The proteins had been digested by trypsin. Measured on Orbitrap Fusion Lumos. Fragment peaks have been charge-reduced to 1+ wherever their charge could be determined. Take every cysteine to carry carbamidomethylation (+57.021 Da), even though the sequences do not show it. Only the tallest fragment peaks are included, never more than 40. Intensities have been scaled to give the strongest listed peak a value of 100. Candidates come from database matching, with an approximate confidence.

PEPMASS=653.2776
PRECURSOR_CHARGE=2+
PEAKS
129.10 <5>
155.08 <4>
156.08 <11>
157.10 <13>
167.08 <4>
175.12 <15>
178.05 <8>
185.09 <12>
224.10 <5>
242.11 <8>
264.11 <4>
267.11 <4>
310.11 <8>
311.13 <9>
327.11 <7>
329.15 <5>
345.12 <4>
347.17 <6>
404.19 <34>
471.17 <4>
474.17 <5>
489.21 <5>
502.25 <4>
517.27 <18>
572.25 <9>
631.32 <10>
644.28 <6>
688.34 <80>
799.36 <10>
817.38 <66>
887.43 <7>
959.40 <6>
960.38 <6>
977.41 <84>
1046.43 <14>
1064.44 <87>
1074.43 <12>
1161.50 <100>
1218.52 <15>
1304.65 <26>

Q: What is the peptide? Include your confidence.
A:
* SGPSCEGNLGGDR (confidence 0.99)

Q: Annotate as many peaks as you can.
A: internal-GP at 155.08; internal-PS-CO at 157.10; internal-PS-H2O at 167.08; y1 at 175.12; internal-PS at 185.09; b3-H2O at 224.10; b3 at 242.11; b4-H2O at 311.13; internal-PSC-H2O at 327.11; b4 at 329.15; internal-PSC at 345.12; y3 at 347.17; y4 at 404.19; b5-H2O at 471.17; internal-PSCE at 474.17; y9²⁺ at 489.21; y5 at 517.27; y11-H2O²⁺ at 572.25; y6 at 631.32; precursor-H2O²⁺ at 644.28; y7 at 688.34; y8-H2O at 799.36; y8 at 817.38; b10 at 959.40; y9-NH3 at 960.38; y9 at 977.41; y10-H2O at 1046.43; y10 at 1064.44; y11 at 1161.50; y12 at 1218.52

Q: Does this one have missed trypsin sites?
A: No.

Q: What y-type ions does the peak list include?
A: y1, y3, y4, y5, y6, y7, y8, y9, y10, y11 and y12.

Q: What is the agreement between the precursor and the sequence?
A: A theoretical m/z of 653.2780 puts the error at -0.7 ppm.